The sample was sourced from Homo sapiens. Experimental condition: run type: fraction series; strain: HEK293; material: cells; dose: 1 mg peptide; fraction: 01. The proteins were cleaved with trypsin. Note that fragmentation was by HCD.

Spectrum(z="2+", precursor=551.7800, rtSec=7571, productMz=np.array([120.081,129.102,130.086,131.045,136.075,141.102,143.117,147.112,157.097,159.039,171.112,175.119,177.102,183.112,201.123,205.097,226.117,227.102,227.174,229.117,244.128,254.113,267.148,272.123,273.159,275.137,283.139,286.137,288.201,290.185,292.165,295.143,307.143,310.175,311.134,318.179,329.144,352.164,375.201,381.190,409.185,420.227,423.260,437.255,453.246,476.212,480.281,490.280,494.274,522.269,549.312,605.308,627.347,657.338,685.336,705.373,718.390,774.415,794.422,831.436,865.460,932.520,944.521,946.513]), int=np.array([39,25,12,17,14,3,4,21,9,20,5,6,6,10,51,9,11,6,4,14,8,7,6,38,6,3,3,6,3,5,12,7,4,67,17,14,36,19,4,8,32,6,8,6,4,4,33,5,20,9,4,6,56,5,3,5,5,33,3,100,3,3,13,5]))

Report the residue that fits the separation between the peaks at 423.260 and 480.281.
That is a gap of 57.021, so it matches glycine (G) (residue mass 57.021).

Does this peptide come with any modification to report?
Reportable modification: yes; carbamylation on the N-terminus.

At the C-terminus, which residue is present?
The residue is lysine (K).

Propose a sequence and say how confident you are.
[+43.0058]-DLGFFGIYK
Conf.: near certain, 99%

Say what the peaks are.
120.08 is imm. F, 129.10 is y1-H2O, 130.09 is y1-NH3, 131.05 is a1, 136.08 is imm. Y, 143.12 is internal LG-CO, 147.11 is y1, 159.04 is b1, 171.11 is internal LG, 177.10 is internal GF-CO, 205.10 is internal GF, 244.13 is a2, 254.11 is b2-H2O, 267.15 is internal FF-CO, 272.12 is b2, 292.17 is y2-H2O, 295.14 is internal FF, 310.18 is y2, 311.13 is b3-H2O, 318.18 is internal LGF, 329.14 is b3, 352.16 is internal GFF, 409.19 is internal GFFG, 423.26 is y3, 476.21 is b4, 480.28 is y4, 627.35 is y5, 774.42 is y6, 831.44 is y7, 944.52 is y8

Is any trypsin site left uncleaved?
No missed sites.